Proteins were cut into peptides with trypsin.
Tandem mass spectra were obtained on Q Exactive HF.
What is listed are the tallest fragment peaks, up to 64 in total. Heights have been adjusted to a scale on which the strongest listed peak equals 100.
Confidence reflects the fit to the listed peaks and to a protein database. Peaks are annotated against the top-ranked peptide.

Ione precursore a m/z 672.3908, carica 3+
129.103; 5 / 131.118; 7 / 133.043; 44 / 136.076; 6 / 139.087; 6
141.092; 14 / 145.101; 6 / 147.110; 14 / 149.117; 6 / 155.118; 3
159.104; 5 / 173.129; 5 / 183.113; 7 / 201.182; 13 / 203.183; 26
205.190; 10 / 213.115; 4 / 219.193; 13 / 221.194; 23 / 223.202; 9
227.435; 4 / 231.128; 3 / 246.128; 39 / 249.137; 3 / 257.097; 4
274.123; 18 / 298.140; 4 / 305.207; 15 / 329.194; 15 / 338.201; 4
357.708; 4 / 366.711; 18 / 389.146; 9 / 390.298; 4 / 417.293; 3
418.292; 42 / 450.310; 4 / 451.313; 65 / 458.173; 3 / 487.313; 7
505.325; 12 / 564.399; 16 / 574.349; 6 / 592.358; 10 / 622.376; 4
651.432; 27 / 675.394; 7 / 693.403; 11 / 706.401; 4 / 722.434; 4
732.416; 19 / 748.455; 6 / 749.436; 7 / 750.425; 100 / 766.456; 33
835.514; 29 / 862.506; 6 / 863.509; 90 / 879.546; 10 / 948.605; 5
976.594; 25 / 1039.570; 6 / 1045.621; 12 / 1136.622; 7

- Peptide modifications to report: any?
  Yep: an iTRAQ 8-plex tag on the N-terminus, carbamidomethylation on C8 and an iTRAQ 8-plex tag on K13.

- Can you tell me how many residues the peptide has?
  Residues: 13.

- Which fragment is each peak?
  451.313 [y1+], 564.399 [y2+], 651.432 [y3+], 766.456 [y4+], 879.546 [y5+], 1039.570 [y6+], 418.292 [b1+], 505.325 [b2+], 592.358 [b3+], 693.403 [b4+], 750.425 [b5+], 863.509 [b6+], 976.594 [b7+], 1136.622 [b8+], 749.436 [y4-NH3+], 862.506 [y5-NH3+], 487.313 [b2-H2O+], 574.349 [b3-H2O+], 675.394 [b4-H2O+], 732.416 [b5-H2O+], 390.298 [a1+], 722.434 [a5+], 835.514 [a6+], 246.128 [internal-IC[Carbamidomethyl]-CO], 274.123 [internal-IC[Carbamidomethyl]], 389.146 [internal-C[Carbamidomethyl]ID], 133.043 [imm C(cam)]

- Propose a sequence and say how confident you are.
  * [iTRAQ8plex]-LSSTGLIC[Carbamidomethyl]IDSLK[iTRAQ8plex] | 0.99